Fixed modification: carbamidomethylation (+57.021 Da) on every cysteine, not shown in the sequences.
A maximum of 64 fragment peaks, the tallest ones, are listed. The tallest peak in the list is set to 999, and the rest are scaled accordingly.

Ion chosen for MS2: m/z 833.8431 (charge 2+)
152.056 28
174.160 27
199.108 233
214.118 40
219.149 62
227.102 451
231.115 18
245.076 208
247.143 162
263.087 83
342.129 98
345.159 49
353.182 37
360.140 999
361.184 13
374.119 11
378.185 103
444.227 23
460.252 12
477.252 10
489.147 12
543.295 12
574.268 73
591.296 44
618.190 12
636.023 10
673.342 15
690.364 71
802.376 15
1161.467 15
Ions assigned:
m/z 199.108: internal EP-CO
m/z 214.118: internal VN
m/z 219.149: a2
m/z 227.102: internal EP
m/z 231.115: internal VM
m/z 245.076: y2-H2O
m/z 247.143: b2
m/z 263.087: y2
m/z 342.129: y3-H2O
m/z 345.159: internal MVN
m/z 360.140: y3
m/z 374.119: internal DEE
m/z 378.185: b3
m/z 444.227: internal VMVN
m/z 477.252: b4
m/z 489.147: internal EDDE
m/z 574.268: b5-NH3
m/z 591.296: b5
m/z 673.342: b6-NH3
m/z 690.364: b6
m/z 802.376: b7-NH3
m/z 1161.467: b10-NH3
Interpretation: FVMVNVEDDEEPED
How sure: 0.99
Modifications: none | Precursor error: +0.0 ppm | Matched intensity: 95% | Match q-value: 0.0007 | Taxon: Caenorhabditis elegans | Precursor neutral mass: 1665.672 Da | Order not fixed by the main ion series: F1-V2, E7-E11, E13-D14

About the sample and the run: Material from Caenorhabditis elegans was analysed. The sample: material: whole worm lysate, RNA bait pulldown; time: gravid adult; medium: NGM plates with E. coli HB101. Peptides were produced with trypsin as the protease. Measured on Q Exactive. Fragments with a clear isotope pattern were recalculated as singly charged ions.